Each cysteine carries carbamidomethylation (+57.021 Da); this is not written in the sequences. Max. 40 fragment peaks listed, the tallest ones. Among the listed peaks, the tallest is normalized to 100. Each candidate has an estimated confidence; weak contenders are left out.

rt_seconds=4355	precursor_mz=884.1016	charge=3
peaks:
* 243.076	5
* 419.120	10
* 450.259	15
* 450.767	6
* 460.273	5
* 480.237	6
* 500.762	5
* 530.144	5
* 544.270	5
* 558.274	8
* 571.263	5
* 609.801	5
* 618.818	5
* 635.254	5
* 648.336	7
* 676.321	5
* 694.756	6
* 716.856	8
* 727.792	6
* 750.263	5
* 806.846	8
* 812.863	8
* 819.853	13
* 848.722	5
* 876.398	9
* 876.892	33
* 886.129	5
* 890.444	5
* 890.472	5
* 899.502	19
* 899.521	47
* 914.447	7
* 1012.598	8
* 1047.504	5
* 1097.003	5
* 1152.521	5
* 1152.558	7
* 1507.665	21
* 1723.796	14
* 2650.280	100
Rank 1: GFKSDIEIAQECEMLPITQIAEK
Confidence: fairly confident
Modifications: only the fixed ones
Molecular formula: C115H188N28O39S2
Calculated mass: 2649.3030 Da
Precursor error: -7.5 ppm
Measured neutral mass: 2649.283 Da
Fragment assignments:
460.273: y4
899.521: y8
450.259: y8++
1012.598: y9
716.856: y12++
648.336: b6
890.472: b8
609.801: b11++
1507.665: b13
819.853: b14++
876.398: b15++
1152.558: b20++
2650.280: parent
419.120: internal ECE

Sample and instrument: Protease for the digest: trypsin.